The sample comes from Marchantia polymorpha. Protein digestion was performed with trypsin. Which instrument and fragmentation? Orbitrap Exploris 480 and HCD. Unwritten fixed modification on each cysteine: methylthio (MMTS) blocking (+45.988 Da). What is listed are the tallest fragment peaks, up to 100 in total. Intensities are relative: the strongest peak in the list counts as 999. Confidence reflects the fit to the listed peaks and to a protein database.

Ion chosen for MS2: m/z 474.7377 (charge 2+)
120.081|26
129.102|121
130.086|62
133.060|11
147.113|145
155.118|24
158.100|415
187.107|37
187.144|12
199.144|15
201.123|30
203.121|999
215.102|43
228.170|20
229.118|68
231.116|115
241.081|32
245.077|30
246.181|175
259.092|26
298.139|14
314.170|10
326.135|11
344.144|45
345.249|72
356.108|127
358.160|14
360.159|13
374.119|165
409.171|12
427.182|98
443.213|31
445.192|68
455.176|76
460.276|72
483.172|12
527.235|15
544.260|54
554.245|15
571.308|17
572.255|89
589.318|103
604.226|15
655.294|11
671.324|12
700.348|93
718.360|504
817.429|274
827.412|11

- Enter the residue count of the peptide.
  Residues: 8.

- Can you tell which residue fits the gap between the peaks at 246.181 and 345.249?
  Spacing 99.068 -> valine (V), residue mass 99.068.

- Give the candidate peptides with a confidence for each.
  1. MVEEDVVK: 99%

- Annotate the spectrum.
  129.10 y1-H2O
130.09 y1-NH3
147.11 y1
187.11 DV-CO internal
199.14 VV internal
201.12 VE-CO internal
203.12 a2
215.10 DV internal
228.17 y2-H2O
229.12 VE internal
231.12 b2
241.08 EE-H2O internal
245.08 ED internal
246.18 y2
259.09 EE internal
314.17 DVV internal
326.14 EDV-H2O internal
344.14 EDV internal
345.25 y3
356.11 EED-H2O internal
358.16 VEE internal
360.16 b3
374.12 EED internal
443.21 EDVV internal
460.28 y4
571.31 y5-H2O
589.32 y5
604.23 b5
700.35 y6-H2O
718.36 y6
817.43 y7

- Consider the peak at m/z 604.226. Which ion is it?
  Ion b5 is the peak at m/z 604.226: the first 5 residues (MVEED), charge 1+.

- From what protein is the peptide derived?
  Uncharacterized protein (Mp_4g15120, A0AAF6BA33), residues 413 to 420 (other genes whose proteins hold it: 1).

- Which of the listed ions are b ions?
  b2, b3 and b5.